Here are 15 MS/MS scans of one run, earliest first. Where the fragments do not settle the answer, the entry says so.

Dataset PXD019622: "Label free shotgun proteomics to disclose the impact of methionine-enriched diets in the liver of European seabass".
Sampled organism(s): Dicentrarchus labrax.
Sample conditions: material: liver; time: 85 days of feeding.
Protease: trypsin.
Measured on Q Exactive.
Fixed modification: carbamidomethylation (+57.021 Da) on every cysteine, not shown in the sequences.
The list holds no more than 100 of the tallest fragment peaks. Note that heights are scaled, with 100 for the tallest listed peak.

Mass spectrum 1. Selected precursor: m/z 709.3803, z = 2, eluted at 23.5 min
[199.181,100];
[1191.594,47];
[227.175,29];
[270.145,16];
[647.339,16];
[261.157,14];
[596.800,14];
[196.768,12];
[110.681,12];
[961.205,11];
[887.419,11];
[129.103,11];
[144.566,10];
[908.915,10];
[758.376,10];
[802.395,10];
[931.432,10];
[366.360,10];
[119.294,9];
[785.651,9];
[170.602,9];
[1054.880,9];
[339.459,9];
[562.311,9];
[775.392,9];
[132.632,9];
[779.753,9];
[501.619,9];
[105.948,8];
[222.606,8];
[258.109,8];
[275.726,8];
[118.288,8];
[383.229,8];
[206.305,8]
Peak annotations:
261.16 y(2)
647.34 y(5)
775.39 y(6)
1191.59 y(10)
227.18 b(2)
129.10 y(1)-H2O
758.38 y(6)-NH3
887.42 y(7)-NH3
383.23 b(4)-H2O
199.18 a(2)
258.11 EQ internal
Peptide matches:
- IISSLEQKEENK | fairly confident
Calculated mass: 1416.7460 Da
Share of listed intensity explained: 53%

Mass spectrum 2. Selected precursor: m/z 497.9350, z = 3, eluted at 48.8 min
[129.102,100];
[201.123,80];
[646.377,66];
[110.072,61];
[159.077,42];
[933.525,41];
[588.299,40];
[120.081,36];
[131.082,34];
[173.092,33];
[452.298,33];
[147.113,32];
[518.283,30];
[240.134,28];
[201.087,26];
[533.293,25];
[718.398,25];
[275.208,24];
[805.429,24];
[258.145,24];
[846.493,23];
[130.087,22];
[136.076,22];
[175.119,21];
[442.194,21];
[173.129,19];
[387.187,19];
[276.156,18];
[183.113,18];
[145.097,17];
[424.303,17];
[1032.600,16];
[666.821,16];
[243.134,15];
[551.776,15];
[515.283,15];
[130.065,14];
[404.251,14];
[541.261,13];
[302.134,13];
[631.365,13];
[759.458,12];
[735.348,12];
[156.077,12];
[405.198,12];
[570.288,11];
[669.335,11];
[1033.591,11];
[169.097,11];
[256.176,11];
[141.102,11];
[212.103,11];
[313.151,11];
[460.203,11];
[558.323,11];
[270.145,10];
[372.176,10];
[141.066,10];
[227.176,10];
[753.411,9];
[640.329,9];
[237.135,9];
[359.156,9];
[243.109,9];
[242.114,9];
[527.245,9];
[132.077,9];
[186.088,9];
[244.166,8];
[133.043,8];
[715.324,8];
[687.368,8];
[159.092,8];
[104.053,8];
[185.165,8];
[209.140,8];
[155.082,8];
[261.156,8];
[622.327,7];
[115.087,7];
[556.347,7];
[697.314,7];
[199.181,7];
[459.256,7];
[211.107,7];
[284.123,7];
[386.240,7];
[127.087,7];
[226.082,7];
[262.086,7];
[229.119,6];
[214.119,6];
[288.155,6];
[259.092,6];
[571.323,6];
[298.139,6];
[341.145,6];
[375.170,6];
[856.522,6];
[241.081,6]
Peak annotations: none
Peptide matches: no peptide assigned

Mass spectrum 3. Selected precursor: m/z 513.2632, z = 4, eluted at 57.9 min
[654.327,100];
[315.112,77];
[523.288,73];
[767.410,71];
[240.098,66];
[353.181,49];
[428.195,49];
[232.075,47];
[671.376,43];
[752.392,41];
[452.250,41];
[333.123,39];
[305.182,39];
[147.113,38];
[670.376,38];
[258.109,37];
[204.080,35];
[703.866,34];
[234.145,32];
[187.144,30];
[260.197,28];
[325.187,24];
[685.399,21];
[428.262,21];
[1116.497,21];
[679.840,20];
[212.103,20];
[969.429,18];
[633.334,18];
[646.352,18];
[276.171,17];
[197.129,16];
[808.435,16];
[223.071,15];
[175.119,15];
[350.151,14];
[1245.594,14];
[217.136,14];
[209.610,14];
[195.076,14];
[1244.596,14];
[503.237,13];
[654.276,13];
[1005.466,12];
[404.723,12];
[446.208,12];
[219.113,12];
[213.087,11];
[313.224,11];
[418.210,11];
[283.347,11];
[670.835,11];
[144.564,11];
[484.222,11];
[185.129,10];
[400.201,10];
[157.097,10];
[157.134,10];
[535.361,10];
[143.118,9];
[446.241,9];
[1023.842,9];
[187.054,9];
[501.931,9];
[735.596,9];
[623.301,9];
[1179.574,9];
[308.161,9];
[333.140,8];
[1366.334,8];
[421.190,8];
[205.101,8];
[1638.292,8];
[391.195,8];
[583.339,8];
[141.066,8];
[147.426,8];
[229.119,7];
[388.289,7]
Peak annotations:
147.11 y(1)
260.20 y(2)
388.29 y(3)
535.36 y(4)
646.35 y(10)^2
703.87 y(11)^2
752.39 y(12)^2
501.93 y(12)^3
232.08 b(2)
333.12 b(3)
446.21 b(4)
315.11 b(3)-H2O
428.20 b(4)-H2O
204.08 a(2)
418.21 a(4)
Peptide matches:
- CATITPDENRVEEFKLK | confident
Calculated mass: 2049.0201 Da
Share of listed intensity explained: 27%

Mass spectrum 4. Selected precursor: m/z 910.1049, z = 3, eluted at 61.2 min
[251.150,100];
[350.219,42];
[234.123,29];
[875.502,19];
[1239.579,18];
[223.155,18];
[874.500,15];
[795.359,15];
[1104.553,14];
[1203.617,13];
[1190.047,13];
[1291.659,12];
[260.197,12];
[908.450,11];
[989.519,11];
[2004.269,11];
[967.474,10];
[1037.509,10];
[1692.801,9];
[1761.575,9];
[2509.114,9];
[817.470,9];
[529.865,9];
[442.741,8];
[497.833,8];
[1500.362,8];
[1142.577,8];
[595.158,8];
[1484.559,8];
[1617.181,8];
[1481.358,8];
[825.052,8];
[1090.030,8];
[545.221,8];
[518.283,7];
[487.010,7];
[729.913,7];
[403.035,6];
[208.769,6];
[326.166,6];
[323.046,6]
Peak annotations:
260.20 y(2)
518.28 y(4)
874.50 y(7)
989.52 y(8)
1104.55 y(9)
1203.62 y(10)
1692.80 y(15)
967.47 y(17)^2
1190.05 y(21)^2
1239.58 y(22)^2
251.15 b(2)
350.22 b(3)
795.36 b(7)
908.45 b(8)
223.16 a(2)
Peptide matches:
- IHVSDQDLQNSNSSVDDSRLEELK | fairly confident
Calculated mass: 2727.2947 Da
Share of listed intensity explained: 56%

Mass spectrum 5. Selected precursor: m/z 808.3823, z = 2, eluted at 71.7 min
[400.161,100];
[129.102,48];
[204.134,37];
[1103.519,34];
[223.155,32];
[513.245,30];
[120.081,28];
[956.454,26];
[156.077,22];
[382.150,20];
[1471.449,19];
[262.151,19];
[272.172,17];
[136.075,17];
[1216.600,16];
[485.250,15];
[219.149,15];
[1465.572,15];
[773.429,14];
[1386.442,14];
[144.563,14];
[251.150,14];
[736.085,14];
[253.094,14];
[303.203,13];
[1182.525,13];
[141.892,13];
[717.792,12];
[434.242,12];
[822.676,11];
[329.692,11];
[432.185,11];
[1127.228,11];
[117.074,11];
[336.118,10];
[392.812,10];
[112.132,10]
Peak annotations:
204.13 y(2)
303.20 y(3)
434.24 y(4)
956.45 y(9)
1103.52 y(10)
1216.60 y(11)
400.16 b(3)
513.25 b(4)
1182.53 b(10)
129.10 y(1)-H2O
382.15 b(3)-H2O
485.25 a(4)
223.16 HI-CO internal
251.15 HI internal
253.09 DH internal
120.08 imm(F)
136.08 imm(Y)
Peptide matches:
- FDHIFYTGNSMVGK | fairly confident
Calculated mass: 1614.7501 Da
Share of listed intensity explained: 63%

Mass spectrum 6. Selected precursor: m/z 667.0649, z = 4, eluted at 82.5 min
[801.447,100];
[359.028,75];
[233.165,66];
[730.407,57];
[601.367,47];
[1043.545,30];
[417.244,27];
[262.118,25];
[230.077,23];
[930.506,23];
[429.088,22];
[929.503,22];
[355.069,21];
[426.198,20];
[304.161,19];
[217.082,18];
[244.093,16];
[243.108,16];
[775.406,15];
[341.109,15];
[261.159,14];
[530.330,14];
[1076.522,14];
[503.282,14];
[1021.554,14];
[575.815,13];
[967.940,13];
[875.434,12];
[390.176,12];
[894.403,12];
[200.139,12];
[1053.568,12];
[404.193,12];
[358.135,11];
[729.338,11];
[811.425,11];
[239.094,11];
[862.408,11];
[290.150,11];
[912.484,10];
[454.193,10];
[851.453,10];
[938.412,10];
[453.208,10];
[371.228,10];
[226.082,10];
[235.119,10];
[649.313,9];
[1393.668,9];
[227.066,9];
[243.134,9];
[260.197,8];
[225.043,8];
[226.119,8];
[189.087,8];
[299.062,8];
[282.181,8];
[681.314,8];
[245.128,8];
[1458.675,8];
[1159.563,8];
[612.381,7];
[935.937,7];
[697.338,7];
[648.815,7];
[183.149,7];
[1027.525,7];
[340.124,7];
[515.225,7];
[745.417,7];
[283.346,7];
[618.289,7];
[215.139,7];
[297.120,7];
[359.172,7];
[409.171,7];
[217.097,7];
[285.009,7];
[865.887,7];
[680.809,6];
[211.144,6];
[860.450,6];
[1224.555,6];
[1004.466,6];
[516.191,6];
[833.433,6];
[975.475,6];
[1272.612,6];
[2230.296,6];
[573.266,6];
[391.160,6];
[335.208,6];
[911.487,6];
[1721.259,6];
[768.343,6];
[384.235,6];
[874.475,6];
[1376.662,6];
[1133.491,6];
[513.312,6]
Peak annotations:
260.20 y(2)
503.28 y(4)
745.42 y(6)
860.45 y(7)
975.48 y(8)
1076.52 y(9)
680.81 y(11)^2
729.34 y(12)^2
865.89 y(14)^2
894.40 y(15)^2
967.94 y(16)^2
261.16 b(2)
618.29 b(5)
371.23 y(3)-NH3
1159.56 y(10)-CH4SO
648.82 y(11)-CH4SO^2
1393.67 y(12)-CH4SO
697.34 y(12)-CH4SO^2
862.41 y(15)-CH4SO^2
935.94 y(16)-CH4SO^2
233.17 a(2)
649.31 y(11)-CH4SO^2 M+1
681.31 y(11)^2 M+1
Peptide matches:
- FIQDNIFGICPHM(+15.99)TDDNKDQLK | confident
Calculated mass: 2664.2312 Da
Share of listed intensity explained: 20%
Likely interfering peptide: AAFNQAEALIER, charge 2, m/z 666.85; its peaks: b(3) 290.15, y(2) 304.16, b(4) 404.19, y(3) 417.24, y(4) 530.33, y(5) 601.37, y(6) 730.41, y(7) 801.45, y(8) 929.50, y(9) 1043.55

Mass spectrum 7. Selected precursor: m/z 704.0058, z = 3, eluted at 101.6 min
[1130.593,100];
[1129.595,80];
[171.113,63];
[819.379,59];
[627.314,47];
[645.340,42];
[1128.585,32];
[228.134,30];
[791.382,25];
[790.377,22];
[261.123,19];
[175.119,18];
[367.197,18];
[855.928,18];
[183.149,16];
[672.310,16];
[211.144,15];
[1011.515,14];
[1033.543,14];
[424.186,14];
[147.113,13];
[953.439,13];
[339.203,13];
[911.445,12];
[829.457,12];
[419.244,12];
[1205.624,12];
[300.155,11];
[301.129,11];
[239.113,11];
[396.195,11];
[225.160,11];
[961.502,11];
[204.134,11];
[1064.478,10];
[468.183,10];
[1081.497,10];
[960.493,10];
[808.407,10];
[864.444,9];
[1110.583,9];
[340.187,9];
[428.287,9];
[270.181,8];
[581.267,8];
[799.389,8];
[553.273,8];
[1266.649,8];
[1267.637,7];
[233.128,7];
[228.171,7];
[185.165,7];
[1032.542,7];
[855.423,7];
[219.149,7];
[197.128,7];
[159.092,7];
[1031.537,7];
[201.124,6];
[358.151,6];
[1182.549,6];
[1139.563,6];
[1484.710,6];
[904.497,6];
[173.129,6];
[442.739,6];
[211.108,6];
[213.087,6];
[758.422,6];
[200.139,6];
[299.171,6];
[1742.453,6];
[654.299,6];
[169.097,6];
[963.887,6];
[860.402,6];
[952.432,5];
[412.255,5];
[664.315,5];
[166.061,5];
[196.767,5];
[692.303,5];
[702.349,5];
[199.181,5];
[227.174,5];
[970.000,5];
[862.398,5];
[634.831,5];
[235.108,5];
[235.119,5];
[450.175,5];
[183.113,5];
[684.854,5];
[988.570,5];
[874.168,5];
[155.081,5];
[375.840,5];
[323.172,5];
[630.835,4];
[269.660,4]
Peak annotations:
147.11 y(1)
204.13 y(2)
367.20 y(3)
627.31 y(5)
790.38 y(6)
953.44 y(7)
1081.50 y(8)
301.13 b(2)
358.15 b(3)
672.31 b(7)
819.38 b(8)
1064.48 y(8)-NH3
654.30 b(7)-H2O
1139.56 b(11)-H2O
791.38 a(8)
339.20 PLQ internal
424.19 YYP internal
Peptide matches:
- YHGISGGFPLQYYPYYGK | confident
Calculated mass: 2108.9996 Da
Share of listed intensity explained: 24%
Likely interfering peptide: VAVQLNDTHPAMAIPELMR, charge 3, m/z 702.70; its peaks: b(2) 171.11, y(1) 175.12, b(3) 270.18, y(3) 419.24, y(5) 645.34, y(6) 758.42, y(7) 829.46, y(9) 1031.54, y(10) 1128.59

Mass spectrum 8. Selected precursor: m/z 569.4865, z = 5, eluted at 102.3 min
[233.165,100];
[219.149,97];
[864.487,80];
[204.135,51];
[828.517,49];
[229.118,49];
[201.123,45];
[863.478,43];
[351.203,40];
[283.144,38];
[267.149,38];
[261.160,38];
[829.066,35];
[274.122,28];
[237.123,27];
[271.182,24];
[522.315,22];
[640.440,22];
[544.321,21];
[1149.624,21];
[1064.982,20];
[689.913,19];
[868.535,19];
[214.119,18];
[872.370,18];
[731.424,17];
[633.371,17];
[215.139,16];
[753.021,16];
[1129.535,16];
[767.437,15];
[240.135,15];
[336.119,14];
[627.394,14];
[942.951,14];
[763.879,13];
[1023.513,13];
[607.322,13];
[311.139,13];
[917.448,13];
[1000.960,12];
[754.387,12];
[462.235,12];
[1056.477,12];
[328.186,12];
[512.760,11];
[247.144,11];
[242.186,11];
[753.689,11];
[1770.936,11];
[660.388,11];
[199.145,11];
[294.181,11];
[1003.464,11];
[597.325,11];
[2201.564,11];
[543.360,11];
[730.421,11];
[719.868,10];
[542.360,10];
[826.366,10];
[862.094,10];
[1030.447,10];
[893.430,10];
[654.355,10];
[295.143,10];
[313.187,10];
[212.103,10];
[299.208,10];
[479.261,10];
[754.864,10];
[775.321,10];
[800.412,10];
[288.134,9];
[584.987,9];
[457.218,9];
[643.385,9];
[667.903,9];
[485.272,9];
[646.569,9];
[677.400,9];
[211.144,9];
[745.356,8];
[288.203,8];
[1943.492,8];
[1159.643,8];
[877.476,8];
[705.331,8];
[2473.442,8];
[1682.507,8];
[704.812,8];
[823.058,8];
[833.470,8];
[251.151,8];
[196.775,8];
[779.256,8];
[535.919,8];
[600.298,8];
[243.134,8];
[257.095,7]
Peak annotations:
204.14 y(2)
351.20 y(3)
479.26 y(4)
240.14 y(4)^2
607.32 y(5)
754.39 y(6)
917.45 y(7)
719.87 y(11)^2
942.95 y(15)^2
1064.98 y(17)^2
753.02 y(18)^3
261.16 b(2)
462.24 y(4)-NH3
754.86 y(12)-NH3^2
1056.48 y(17)-NH3^2
233.17 a(2)
214.12 VGG internal
299.21 GIK internal
Peptide matches:
- IFVGGIKEDTEESHLRDYFQQFGK | fairly confident
Calculated mass: 2842.3926 Da
Share of listed intensity explained: 23%

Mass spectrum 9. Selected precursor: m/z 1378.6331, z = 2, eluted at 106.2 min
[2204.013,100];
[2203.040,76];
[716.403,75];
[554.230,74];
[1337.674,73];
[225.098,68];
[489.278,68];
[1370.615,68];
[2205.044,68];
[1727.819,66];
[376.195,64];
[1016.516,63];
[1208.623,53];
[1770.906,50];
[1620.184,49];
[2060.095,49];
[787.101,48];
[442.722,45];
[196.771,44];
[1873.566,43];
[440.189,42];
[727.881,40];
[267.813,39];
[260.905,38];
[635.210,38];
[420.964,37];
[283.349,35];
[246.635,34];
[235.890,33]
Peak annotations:
376.20 y(3)
489.28 y(4)
716.40 y(6)
1208.62 y(10)
1337.67 y(11)
1727.82 y(14)
2203.04 y(18)
225.10 b(2)
440.19 b(4)
554.23 b(5)
Peptide matches:
- HSTNNPYSQFQDEYSLEQVINSR | fairly confident
Calculated mass: 2755.2474 Da
Share of listed intensity explained: 42%

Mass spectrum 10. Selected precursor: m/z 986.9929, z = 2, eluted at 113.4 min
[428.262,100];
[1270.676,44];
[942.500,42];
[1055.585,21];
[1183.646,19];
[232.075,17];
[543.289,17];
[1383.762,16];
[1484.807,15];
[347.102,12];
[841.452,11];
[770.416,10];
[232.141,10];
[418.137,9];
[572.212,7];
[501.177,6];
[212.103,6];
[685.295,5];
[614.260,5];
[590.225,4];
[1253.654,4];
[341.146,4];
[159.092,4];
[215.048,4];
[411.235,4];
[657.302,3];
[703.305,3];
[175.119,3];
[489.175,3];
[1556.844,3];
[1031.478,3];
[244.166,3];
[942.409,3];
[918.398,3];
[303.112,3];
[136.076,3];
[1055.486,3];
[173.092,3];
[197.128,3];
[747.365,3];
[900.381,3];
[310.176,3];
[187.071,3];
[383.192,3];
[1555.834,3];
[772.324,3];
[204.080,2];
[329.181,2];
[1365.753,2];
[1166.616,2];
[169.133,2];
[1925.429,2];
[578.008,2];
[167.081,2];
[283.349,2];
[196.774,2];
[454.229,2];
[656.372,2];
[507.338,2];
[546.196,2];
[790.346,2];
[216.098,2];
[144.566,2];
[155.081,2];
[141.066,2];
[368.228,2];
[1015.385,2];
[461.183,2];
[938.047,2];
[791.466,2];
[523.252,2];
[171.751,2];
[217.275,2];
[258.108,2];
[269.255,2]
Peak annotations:
175.12 y(1)
232.14 y(2)
428.26 y(4)
543.29 y(5)
656.37 y(6)
770.42 y(7)
841.45 y(8)
942.50 y(9)
1055.59 y(10)
1183.65 y(11)
1270.68 y(12)
1383.76 y(13)
1484.81 y(14)
1555.83 y(15)
232.08 b(2)
303.11 b(3)
418.14 b(4)
489.18 b(5)
590.23 b(6)
703.31 b(7)
790.35 b(8)
918.40 b(9)
1031.48 b(10)
411.24 y(4)-NH3
1166.62 y(11)-NH3
1253.65 y(12)-NH3
1365.75 y(13)-H2O
572.21 b(6)-H2O
685.30 b(7)-H2O
772.32 b(8)-H2O
900.38 b(9)-H2O
204.08 a(2)
461.18 a(5)
155.08 AT-H2O internal
169.13 PV-CO internal
173.09 AT internal
187.07 AD internal
197.13 PV internal
216.10 SQ internal
258.11 ADA internal
329.18 LSQ internal
347.10 CAD internal
1556.84 y(15) M+1
Peptide matches:
- ACADATLSQITANIDPVGR | confident
Calculated mass: 1971.9684 Da
Share of listed intensity explained: 83%

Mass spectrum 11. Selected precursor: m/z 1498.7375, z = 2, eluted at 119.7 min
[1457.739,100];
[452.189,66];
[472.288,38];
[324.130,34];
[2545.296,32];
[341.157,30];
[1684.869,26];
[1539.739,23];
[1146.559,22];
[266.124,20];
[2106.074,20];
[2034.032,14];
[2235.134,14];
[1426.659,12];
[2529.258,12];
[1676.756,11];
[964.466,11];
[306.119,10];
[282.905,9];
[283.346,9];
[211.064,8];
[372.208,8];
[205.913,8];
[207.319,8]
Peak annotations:
472.29 y(4)
1146.56 y(10)
1457.74 y(13)
1684.87 y(15)
2034.03 y(18)
2545.30 y(23)
324.13 b(3)
452.19 b(4)
1426.66 b(13)
1539.74 b(14)
306.12 b(3)-H2O
266.12 HQ internal
Peptide matches:
- ADHQPLTEASYVNIPTIALCNTDSPLR | fairly confident
Calculated mass: 2995.4709 Da
Share of listed intensity explained: 73%

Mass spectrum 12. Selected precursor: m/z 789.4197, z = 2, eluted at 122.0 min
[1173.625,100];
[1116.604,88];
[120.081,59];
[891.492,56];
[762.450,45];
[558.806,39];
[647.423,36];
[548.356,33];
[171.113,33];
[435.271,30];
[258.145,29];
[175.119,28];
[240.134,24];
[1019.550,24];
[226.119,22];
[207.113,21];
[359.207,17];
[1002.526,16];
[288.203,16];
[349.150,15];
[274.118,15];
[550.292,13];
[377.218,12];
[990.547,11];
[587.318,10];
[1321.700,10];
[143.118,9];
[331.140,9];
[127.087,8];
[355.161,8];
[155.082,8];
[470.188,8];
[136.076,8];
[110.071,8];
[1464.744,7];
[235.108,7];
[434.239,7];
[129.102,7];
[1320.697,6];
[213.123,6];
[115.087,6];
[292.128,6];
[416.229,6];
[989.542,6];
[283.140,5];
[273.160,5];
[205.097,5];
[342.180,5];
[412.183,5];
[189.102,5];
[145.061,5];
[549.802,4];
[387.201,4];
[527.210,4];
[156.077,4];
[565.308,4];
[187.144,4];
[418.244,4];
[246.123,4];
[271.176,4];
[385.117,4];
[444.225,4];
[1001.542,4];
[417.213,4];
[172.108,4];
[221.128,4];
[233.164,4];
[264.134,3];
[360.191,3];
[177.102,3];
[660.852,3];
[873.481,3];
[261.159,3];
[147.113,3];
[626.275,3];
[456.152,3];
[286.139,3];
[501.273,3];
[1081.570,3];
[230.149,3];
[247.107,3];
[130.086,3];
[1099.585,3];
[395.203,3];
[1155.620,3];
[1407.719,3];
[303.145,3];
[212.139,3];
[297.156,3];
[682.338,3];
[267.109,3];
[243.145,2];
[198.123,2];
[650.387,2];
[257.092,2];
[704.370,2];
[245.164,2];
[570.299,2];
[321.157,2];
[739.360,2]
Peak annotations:
175.12 y(1)
288.20 y(2)
435.27 y(3)
548.36 y(4)
647.42 y(5)
762.45 y(6)
891.49 y(7)
1019.55 y(8)
1116.60 y(9)
558.81 y(9)^2
1173.63 y(10)
587.32 y(10)^2
1320.70 y(11)
660.85 y(11)^2
1407.72 y(12)
704.37 y(12)^2
1464.74 y(13)
171.11 b(2)
258.15 b(3)
271.18 y(2)-NH3
418.24 y(3)-NH3
873.48 y(7)-H2O
1001.54 y(8)-H2O
1002.53 y(8)-NH3
501.27 y(8)-H2O^2
1099.59 y(9)-NH3
549.80 y(9)-H2O^2
550.29 y(9)-NH3^2
1155.62 y(10)-H2O
240.13 b(3)-H2O
387.20 b(4)-H2O
444.23 b(5)-H2O
143.12 a(2)
230.15 a(3)
127.09 GP-CO internal
145.06 GS internal
155.08 GP internal
177.10 FG-CO internal
198.12 PQ-CO internal
205.10 FG internal
207.11 SF-CO internal
226.12 PQ internal
233.16 LF-CO internal
235.11 SF internal
261.16 LF internal
274.12 GSF-H2O internal
283.14 GPQ internal
292.13 GSF internal
349.15 GSFG internal
355.16 PQE internal
412.18 GPQE internal
470.19 PQED internal
682.34 PQEDVL internal
120.08 imm(F)
1321.70 y(11) M+1
Peptide matches:
- IGSFGPQEDVLFLR | confident
Calculated mass: 1576.8249 Da
Share of listed intensity explained: 81%

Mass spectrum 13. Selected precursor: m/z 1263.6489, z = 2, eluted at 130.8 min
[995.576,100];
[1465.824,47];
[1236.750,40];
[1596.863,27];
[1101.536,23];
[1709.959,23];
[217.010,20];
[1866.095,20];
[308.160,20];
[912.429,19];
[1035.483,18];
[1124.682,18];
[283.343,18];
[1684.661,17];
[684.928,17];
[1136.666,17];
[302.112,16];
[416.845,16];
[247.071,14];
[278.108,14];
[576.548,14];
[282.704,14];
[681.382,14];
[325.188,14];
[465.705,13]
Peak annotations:
995.58 y(8)
1236.75 y(10)
1465.82 y(12)
1596.86 y(13)
1709.96 y(14)
912.43 b(7)-H2O
302.11 WD internal
681.38 PIWQR internal
Peptide matches:
- TVWDWELMNDIKPIWQRPAK | fairly confident
Calculated mass: 2525.2889 Da
Share of listed intensity explained: 50%

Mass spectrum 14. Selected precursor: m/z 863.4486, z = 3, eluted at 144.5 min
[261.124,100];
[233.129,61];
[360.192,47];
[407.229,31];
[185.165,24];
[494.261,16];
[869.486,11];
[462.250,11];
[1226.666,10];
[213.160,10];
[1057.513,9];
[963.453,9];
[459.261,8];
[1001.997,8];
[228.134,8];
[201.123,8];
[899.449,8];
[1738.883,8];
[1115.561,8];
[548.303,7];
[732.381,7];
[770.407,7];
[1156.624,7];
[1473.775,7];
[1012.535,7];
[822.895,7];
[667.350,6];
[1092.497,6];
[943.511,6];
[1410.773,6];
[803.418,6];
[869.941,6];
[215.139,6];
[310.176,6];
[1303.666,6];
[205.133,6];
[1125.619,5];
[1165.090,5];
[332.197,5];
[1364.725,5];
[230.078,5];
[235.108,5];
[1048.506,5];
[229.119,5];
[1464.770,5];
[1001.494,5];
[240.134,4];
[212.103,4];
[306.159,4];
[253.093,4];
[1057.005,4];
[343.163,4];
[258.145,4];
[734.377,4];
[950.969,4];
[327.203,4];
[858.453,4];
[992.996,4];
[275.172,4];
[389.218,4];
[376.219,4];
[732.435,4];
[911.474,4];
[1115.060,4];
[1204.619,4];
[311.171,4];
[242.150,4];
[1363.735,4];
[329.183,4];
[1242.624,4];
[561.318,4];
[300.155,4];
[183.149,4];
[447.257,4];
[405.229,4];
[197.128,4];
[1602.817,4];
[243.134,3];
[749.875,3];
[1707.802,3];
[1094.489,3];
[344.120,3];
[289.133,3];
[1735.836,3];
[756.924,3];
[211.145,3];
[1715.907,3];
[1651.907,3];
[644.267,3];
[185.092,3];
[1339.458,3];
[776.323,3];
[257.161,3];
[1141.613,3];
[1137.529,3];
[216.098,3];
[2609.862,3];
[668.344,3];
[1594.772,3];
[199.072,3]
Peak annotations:
275.17 y(2)
376.22 y(3)
447.26 y(4)
548.30 y(5)
732.44 y(7)
869.49 y(8)
1156.62 y(11)
1303.67 y(12)
1473.78 y(14)
1602.82 y(15)
1715.91 y(16)
858.45 y(16)^2
943.51 y(18)^2
213.16 b(2)
327.20 b(3)
1115.56 b(10)
257.16 y(2)-H2O
258.15 y(2)-NH3
1651.91 y(16)-CH4SO
310.18 b(3)-NH3
185.17 a(2)
Peptide matches:
- VINDNFGIIEGLM(+15.99)STVHAITATQK | confident
Calculated mass: 2587.3316 Da
Share of listed intensity explained: 18%

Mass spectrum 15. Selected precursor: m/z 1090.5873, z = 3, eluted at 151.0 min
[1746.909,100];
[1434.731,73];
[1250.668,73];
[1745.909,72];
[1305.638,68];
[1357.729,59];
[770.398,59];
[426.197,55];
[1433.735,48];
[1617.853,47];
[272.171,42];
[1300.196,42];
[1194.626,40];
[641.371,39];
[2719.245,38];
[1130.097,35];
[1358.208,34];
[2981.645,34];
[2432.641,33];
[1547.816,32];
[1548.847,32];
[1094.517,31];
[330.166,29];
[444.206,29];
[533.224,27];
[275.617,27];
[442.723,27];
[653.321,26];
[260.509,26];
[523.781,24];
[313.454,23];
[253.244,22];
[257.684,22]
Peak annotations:
272.17 y(2)
641.37 y(6)
1305.64 y(12)
653.32 y(12)^2
1433.74 y(13)
1617.85 y(15)
1745.91 y(17)
1130.10 y(22)^2
1250.67 y(24)^2
1300.20 y(25)^2
330.17 b(3)
444.21 b(5)
770.40 b(8)
426.20 b(5)-H2O
1434.73 y(13) M+1
1746.91 y(17) M+1
Peptide matches:
- TLDGGLNVIQLETAVGAAIKSFNNAMGVNVPR | fairly confident
Calculated mass: 3268.7238 Da
Share of listed intensity explained: 61%